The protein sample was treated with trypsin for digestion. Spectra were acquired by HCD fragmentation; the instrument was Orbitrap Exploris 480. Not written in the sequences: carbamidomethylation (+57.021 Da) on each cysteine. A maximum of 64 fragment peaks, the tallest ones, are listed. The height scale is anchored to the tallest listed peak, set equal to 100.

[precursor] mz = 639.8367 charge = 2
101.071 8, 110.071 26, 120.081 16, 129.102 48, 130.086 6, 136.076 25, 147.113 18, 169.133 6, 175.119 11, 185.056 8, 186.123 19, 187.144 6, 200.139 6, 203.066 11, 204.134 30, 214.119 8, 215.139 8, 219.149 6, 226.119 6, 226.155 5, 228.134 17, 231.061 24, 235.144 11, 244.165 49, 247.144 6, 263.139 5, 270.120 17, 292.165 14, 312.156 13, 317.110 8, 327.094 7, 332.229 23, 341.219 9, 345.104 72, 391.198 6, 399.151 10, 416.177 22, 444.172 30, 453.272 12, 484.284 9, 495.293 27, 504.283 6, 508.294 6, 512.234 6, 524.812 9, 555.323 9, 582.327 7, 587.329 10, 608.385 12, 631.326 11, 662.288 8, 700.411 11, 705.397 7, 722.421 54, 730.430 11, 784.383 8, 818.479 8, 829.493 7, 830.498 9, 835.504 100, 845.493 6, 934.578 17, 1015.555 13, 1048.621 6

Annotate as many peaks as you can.
129.102 [y_1-H2O] | 130.086 [y_1-NH3] | 136.076 [imm(Y)] | 147.113 [y_1] | 186.123 [y_2-H2O] | 200.139 [LN-CO internal] | 203.066 [a_2] | 204.134 [y_2] | 214.119 [NV internal] | 228.134 [LN internal] | 231.061 [b_2] | 292.165 [YK internal] | 317.110 [a_3] | 327.094 [b_3-H2O] | 332.229 [y_3] | 341.219 [LNI internal] | 345.104 [b_3] | 391.198 [NIY internal] | 416.177 [a_4] | 444.172 [b_4] | 495.293 [y_4] | 504.283 [LNIY internal] | 524.812 [y_9 2+] | 582.327 [y_10 2+] | 631.326 [precursor-NH3 2+] | 705.397 [y_6-NH3] | 722.421 [y_6] | 784.383 [b_7] | 818.479 [y_7-NH3] | 835.504 [y_7] | 934.578 [y_8] | 1048.621 [y_9]

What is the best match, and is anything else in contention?
DDNVLNIYKGK [0.99]

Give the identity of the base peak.
m/z 835.504 is y_7: the last 7 residues (LNIYKGK), charge 1+.

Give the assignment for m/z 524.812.
Identity of m/z 524.812: y_9 2+ - the last 9 residues (NVLNIYKGK), charge 2+.

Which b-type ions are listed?
b2, b3, b4 and b7.

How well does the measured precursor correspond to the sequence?
The m/z calculates to 639.8381, so the error is -2.1 ppm.